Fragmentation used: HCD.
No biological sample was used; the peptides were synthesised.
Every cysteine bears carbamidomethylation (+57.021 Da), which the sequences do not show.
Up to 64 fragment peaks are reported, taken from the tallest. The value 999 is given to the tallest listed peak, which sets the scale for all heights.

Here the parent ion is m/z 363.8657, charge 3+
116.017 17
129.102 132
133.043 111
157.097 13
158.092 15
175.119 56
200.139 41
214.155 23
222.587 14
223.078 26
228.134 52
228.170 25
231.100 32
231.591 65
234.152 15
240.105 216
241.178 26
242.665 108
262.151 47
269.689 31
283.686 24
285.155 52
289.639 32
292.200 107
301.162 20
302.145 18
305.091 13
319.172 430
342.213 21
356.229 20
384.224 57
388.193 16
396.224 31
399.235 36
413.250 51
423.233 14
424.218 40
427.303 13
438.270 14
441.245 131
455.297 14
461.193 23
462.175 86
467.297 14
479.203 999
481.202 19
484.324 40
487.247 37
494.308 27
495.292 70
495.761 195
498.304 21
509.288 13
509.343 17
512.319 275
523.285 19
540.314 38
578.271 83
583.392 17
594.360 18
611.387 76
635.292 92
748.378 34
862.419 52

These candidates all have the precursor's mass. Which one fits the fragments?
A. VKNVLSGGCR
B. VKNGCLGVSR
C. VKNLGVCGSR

VKNLGVCGSR, listed as C. In terms of matched b and y ions, the counts are 6 for A, 8 for B and 16 for C.

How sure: 99%
Fragment matches:
- GV-CO internal, 129.102
- imm(C(cam)), 133.043
- GV internal, 157.097
- y1-NH3+, 158.092
- y1+, 175.119
- NL-CO internal, 200.139
- NL internal, 228.134
- b2+, 228.170
- y4-H2O++, 231.100
- y4-NH3++, 231.591
- y4++, 240.105
- y2+, 262.151
- NLG internal, 285.155
- y5++, 289.639
- y3-H2O+, 301.162
- y3-NH3+, 302.145
- CGS internal, 305.091
- y3+, 319.172
- b3+, 342.213
- KNL internal, 356.229
- NLGV internal, 384.224
- KNLG internal, 413.250
- a4+, 427.303
- b4-NH3+, 438.270
- b4+, 455.297
- y4-H2O+, 461.193
- y4-NH3+, 462.175
- y4+, 479.203
- a5+, 484.324
- y9-NH3++, 487.247
- b5-H2O+, 494.308
- b5-NH3+, 495.292
- y9++, 495.761
- b5+, 512.319
- y5+, 578.271
- a6+, 583.392
- b6-NH3+, 594.360
- b6+, 611.387
- y6+, 635.292
- y7+, 748.378
- y8+, 862.419